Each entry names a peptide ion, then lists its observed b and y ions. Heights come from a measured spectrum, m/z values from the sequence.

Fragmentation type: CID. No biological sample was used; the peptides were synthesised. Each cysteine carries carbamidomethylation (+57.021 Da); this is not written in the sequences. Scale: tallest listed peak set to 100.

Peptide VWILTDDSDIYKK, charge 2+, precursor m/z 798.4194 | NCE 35
275.208,3 "y2"
286.155,40 "b2"
377.211,1 "y6^2"
399.239,26 "b3"
434.724,1 "y7^2"
438.271,9 "y3"
492.238,1 "y8^2"
512.323,6 "b4"
542.761,5 "y9^2"
551.355,14 "y4"
599.304,9 "y10^2"
613.371,4 "b5"
655.846,53 "y11^2"
666.382,4 "y5"
725.367,1 "b12^2"
728.398,5 "b6"
748.885,24 "y12^2"
753.414,32 "y6"
843.425,8 "b7"
868.441,29 "y7"
930.457,1 "b8"
983.468,41 "y8"
1045.484,9 "b9"
1084.516,100 "y9"
1158.568,5 "b10"
1197.600,81 "y10"
1310.684,49 "y11"
1321.631,4 "b11"
1449.726,1 "b12"
1496.763,1 "y12"

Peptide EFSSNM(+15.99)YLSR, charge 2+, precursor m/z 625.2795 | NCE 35
262.151,99 "y2"
277.118,12 "b2"
343.171,1 "y5^2"
364.150,4 "b3"
375.235,46 "y3"
400.192,6 "y6^2"
443.708,20 "y7^2"
451.182,2 "b4"
487.224,100 "y8^2"
538.298,75 "y4"
560.758,6 "y9^2"
685.334,43 "y5"
712.261,14 "b6"
799.377,35 "y6"
875.324,3 "b7"
886.409,25 "y7"
973.441,62 "y8"
988.408,14 "b8"
1075.440,2 "b9"
1120.509,3 "y9"

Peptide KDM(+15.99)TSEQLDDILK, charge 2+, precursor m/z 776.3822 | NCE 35
244.129,5 "b2"
260.197,25 "y2"
354.647,1 "b6^2"
373.281,45 "y3"
391.165,6 "b3"
418.676,1 "b7^2"
422.742,1 "y7^2"
475.218,7 "b8^2"
487.264,1 "y8^2"
488.308,92 "y4"
492.212,7 "b4"
530.780,1 "y9^2"
532.732,3 "b9^2"
579.244,7 "b5"
581.304,9 "y10^2"
590.245,15 "b10^2"
603.335,32 "y5"
646.787,10 "b11^2"
654.821,6 "y11^2"
703.329,13 "b12^2"
708.287,26 "b6"
712.335,13 "y12^2"
716.419,36 "y6"
836.345,24 "b7"
844.477,32 "y7"
949.430,19 "b8"
973.520,32 "y8"
1060.552,57 "y9"
1064.456,78 "b9"
1161.600,54 "y10"
1179.483,100 "b10"
1292.568,63 "b11"
1308.635,29 "y11"
1405.651,46 "b12"
1423.662,60 "y12"

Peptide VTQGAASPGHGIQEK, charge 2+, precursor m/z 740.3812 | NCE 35
276.155,2 "y2"
329.182,2 "b3"
386.203,7 "b4"
404.214,5 "y3"
433.230,3 "y8^2"
453.725,1 "b10^2"
457.241,5 "b5"
476.746,2 "y9^2"
482.236,1 "b11^2"
512.265,2 "y10^2"
517.298,3 "y4"
528.278,5 "b6"
547.783,2 "y11^2"
574.320,19 "y5"
576.294,9 "y12^2"
602.807,1 "b13^2"
615.310,8 "b7"
640.323,15 "y13^2"
667.328,3 "b14^2"
690.847,23 "y14^2"
711.378,6 "y6"
712.362,3 "b8"
768.400,7 "y7"
769.384,3 "b9"
865.453,100 "y8"
906.443,14 "b10"
952.485,63 "y9"
963.464,3 "b11"
1023.522,43 "y10"
1076.548,17 "b12"
1094.559,9 "y11"
1151.580,25 "y12"
1204.607,8 "b13"
1279.639,2 "y13"
1333.650,6 "b14"

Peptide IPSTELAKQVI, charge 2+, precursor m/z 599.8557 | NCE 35
211.144,4 "b2"
231.170,9 "y2"
298.176,3 "b3"
359.229,3 "y3"
399.224,3 "b4"
451.271,1 "y8^2"
484.774,18 "b9^2"
487.324,15 "y4"
494.787,1 "y9^2"
528.266,20 "b5"
534.308,100 "b10^2"
543.314,79 "y10^2"
558.361,13 "y5"
641.350,13 "b6"
671.445,13 "y6"
712.388,36 "b7"
800.488,6 "y7"
840.483,26 "b8"
901.535,6 "y8"
968.541,22 "b9"
988.567,14 "y9"
1067.609,11 "b10"
1085.620,6 "y10"

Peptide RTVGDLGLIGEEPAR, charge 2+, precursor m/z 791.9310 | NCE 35
246.156,1 "y2"
258.156,1 "b2"
343.209,20 "y3"
350.193,1 "b7^2"
357.224,1 "b3"
386.203,1 "y7^2"
414.246,3 "b4"
442.745,1 "y8^2"
463.277,1 "b9^2"
471.256,1 "y9^2"
472.251,17 "y4"
529.273,66 "b5"
556.309,1 "b11^2"
585.312,1 "y11^2"
601.294,1 "y5"
613.822,1 "y12^2"
620.830,1 "b12^2"
642.357,3 "b6"
658.315,5 "y6"
663.357,1 "y13^2"
669.357,1 "b13^2"
699.378,2 "b7"
771.400,6 "y7"
812.462,5 "b8"
884.484,2 "y8"
925.547,8 "b9"
941.505,8 "y9"
982.568,3 "b10"
1054.589,100 "y10"
1111.611,25 "b11"
1169.616,2 "y11"
1226.638,3 "y12"
1240.653,29 "b12"
1325.706,4 "y13"
1337.706,1 "b13"
1408.743,6 "b14"
1426.754,8 "y14"

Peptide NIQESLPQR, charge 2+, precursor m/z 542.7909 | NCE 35
175.119,2 "y1"
228.134,20 "b2"
257.161,1 "y4^2"
303.178,2 "y2"
356.193,13 "b3"
365.198,1 "y6^2"
400.230,100 "y3"
429.227,33 "y7^2"
485.235,22 "b4"
513.314,19 "y4"
572.267,9 "b5"
600.346,27 "y5"
685.352,34 "b6"
729.389,35 "y6"
782.404,1 "b7"
857.448,83 "y7"
910.463,3 "b8"

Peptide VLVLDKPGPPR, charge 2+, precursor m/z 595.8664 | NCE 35
175.119,4 "y1"
213.160,25 "b2"
262.153,1 "y5^2"
272.172,2 "y2"
312.228,20 "b3"
326.200,11 "y6^2"
369.224,8 "y3"
383.247,1 "b7^2"
383.714,2 "y7^2"
425.312,6 "b4"
426.246,11 "y4"
440.256,17 "y8^2"
460.284,1 "b9^2"
489.790,69 "y9^2"
508.811,1 "b10^2"
523.299,100 "y5"
540.339,15 "b5"
546.332,20 "y10^2"
651.394,46 "y6"
668.434,10 "b6"
765.487,3 "b7"
766.421,38 "y7"
822.508,2 "b8"
879.505,31 "y8"
919.561,1 "b9"
978.573,19 "y9"
1016.614,2 "b10"
1091.657,1 "y10"

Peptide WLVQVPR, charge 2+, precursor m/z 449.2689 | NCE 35
175.119,1 "y1"
250.153,1 "y4^2"
272.172,54 "y2"
300.171,44 "b2"
356.229,1 "y6^2"
371.240,11 "y3"
399.239,14 "b3"
499.299,37 "y4"
527.298,4 "b4"
598.367,100 "y5"
626.366,5 "b5"
711.451,9 "y6"
723.419,1 "b6"

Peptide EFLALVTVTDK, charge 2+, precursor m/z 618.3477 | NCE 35
262.140,4 "y2"
277.118,7 "b2"
282.155,3 "y5^2"
363.187,12 "y3"
388.232,4 "y7^2"
390.202,17 "b3"
461.239,9 "b4"
462.256,13 "y4"
480.292,9 "y9^2"
563.304,100 "y5"
574.324,54 "b5"
662.372,95 "y6"
673.392,19 "b6"
774.440,23 "b7"
775.456,58 "y7"
846.493,33 "y8"
873.508,7 "b8"
959.577,24 "y9"
974.556,5 "b9"
1089.583,19 "b10"
1106.646,3 "y10"

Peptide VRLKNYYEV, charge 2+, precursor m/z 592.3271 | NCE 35
247.129,5 "y2"
249.182,1 "b4^2"
256.177,13 "b2"
306.203,1 "b5^2"
369.261,6 "b3"
387.735,6 "b6^2"
408.200,1 "y6^2"
410.192,6 "y3"
469.266,21 "b7^2"
497.356,42 "b4"
533.788,79 "b8^2"
542.793,100 "y8^2"
573.255,4 "y4"
611.399,20 "b5"
687.298,2 "y5"
774.462,42 "b6"
815.393,2 "y6"
928.477,7 "y7"
937.525,59 "b7"
1066.568,5 "b8"
1084.579,2 "y8"

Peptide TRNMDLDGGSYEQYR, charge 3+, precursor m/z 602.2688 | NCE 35
175.119,4 "y1"
233.624,1 "y3^2"
252.123,1 "b4^2"
258.156,3 "b2"
298.145,4 "y4^2"
309.637,3 "b5^2"
338.182,32 "y2"
366.179,9 "b6^2"
372.199,3 "b3"
379.677,49 "y5^2"
423.692,50 "b7^2"
452.203,34 "b8^2"
466.241,43 "y3"
480.215,58 "y8^2"
480.714,58 "b9^2"
503.239,8 "b4"
524.230,50 "b10^2"
537.728,14 "y9^2"
595.283,100 "y4"
605.761,1 "b11^2"
618.266,20 "b5"
651.784,2 "y11^2"
670.283,43 "b12^2"
717.304,1 "y12^2"
731.350,28 "b6"
734.312,43 "b13^2"
758.347,78 "y5"
774.325,4 "y13^2"
815.844,17 "b14^2"
845.379,22 "y6"
846.377,60 "b7"
852.376,1 "y14^2"
902.400,14 "y7"
903.399,22 "b8"
959.422,13 "y8"
960.420,20 "b9"
1047.452,15 "b10"
1074.449,6 "y9"
1187.533,1 "y10"
1210.516,2 "b11"
1339.558,1 "b12"